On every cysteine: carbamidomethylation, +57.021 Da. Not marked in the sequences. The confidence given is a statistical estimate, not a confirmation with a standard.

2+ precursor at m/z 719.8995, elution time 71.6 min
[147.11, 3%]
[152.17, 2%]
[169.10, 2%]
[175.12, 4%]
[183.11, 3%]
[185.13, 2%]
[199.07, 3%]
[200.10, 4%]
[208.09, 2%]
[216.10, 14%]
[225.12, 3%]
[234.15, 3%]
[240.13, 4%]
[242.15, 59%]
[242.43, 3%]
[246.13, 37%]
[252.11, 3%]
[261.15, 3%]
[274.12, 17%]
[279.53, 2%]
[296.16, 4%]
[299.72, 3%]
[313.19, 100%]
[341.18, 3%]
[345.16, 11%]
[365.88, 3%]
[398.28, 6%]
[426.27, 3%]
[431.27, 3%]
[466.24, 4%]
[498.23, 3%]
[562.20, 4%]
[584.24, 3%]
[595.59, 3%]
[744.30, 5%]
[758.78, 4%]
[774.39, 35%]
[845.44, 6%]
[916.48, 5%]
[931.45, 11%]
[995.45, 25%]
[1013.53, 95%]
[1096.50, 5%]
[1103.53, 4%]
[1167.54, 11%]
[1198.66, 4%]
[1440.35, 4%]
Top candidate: LQALPAAPTTAQEK - 99%
Calculated monoisotopic mass: 1437.7827 Da
Mass error: +1.2 ppm
Intensity explained: 61%
From protein: Macrolide export ATP-binding/permease protein MacB (macB, Q6MPX9)
Protein's organism: Bdellovibrio bacteriovorus
Neutral mass: 1437.784 Da
Assignments:
b3 313.19
y10 1013.53
b2 242.15
y7 774.39
a4 398.28
y8 845.44
y9 916.48
b3-NH3 296.16
int(PAA) 240.13
int(QA) 200.10
y1 147.11
b2-NH3 225.12
b4 426.27
int(AL) 185.13
int(PA) 169.10
Looks chimeric with: CIATPDM(ox)MATVSK, charge 2, m/z 720.83; its peaks: y2 234.15, b2 274.12, b3 345.16, y9 995.45, y10 1096.50, y11 1167.54

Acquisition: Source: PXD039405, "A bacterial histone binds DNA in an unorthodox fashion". Sample details: organism: Bdellovibrio bacteriovorus; material: cells; extract: whole cell extract; method: Q Exactive, HCD, 120 min gradient. Digestion enzyme: trypsin. Fragmentation: HCD.